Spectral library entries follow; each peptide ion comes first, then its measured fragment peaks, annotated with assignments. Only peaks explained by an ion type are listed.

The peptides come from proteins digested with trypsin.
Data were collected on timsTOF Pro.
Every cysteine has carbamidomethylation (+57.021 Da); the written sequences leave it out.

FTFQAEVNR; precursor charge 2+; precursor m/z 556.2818
- 289.1617 [11.4] y2
- 517.2729 [12.2] y4
- 524.2493 [9.9] b4
- 588.3106 [83.4] y5
- 716.3718 [100.0] y6
- 863.4437 [78.5] y7
- 964.4877 [18.8] y8
Certainty: very high

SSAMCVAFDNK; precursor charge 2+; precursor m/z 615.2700
- 228.0996 [18.3] b3-H2O
- 261.1608 [45.9] y2
- 363.1171 [12.5] AMC internal
- 376.1864 [21.7] y3
- 377.1462 [18.9] b4
- 450.1490 [8.7] SAMC internal
- 506.2219 [6.3] y4-NH3
- 523.2521 [58.4] y4
- 594.2891 [100.0] y5
- 675.3375 [9.5] y6-H2O
- 693.3549 [80.7] y6
- 835.3868 [6.8] y7-H2O
- 836.3630 [15.6] y7-NH3
- 853.3902 [70.3] y7
- 984.4293 [64.1] y8
- 1055.4713 [24.3] y9
Certainty: very high

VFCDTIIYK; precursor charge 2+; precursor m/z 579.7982
- 219.1483 [8.7] a2
- 310.1768 [30.5] y2
- 359.1043 [24.6] CDT-H2O internal
- 377.1153 [13.0] CDT internal
- 490.1990 [23.0] CDTI internal
- 536.3501 [18.0] y4
- 637.3926 [7.0] y5
- 752.4202 [48.2] y6
- 912.4523 [100.0] y7
- 1059.5168 [25.3] y8
Certainty: very high